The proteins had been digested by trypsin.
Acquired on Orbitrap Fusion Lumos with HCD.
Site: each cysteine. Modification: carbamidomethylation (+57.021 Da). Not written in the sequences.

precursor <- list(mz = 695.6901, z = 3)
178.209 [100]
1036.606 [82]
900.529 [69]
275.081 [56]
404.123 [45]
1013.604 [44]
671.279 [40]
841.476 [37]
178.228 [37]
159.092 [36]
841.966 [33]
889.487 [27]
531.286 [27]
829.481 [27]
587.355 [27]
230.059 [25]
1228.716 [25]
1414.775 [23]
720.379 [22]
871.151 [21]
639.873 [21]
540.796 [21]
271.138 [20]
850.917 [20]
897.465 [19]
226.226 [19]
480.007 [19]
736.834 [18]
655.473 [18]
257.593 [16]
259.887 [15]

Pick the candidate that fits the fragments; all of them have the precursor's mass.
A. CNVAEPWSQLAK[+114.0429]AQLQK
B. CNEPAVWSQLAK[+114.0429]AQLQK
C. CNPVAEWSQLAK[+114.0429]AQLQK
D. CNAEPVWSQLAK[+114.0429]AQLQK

Select B (CNEPAVWSQLAK[+114.0429]AQLQK).

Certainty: high
Matched peaks:
159.092: immonium W
275.081: b2
404.123: b3
587.355: y5
671.279: b6
829.481: y6
841.476: y14++
897.465: y15-NH3++
900.529: y7
1013.604: y8
1228.716: y10
1414.775: y11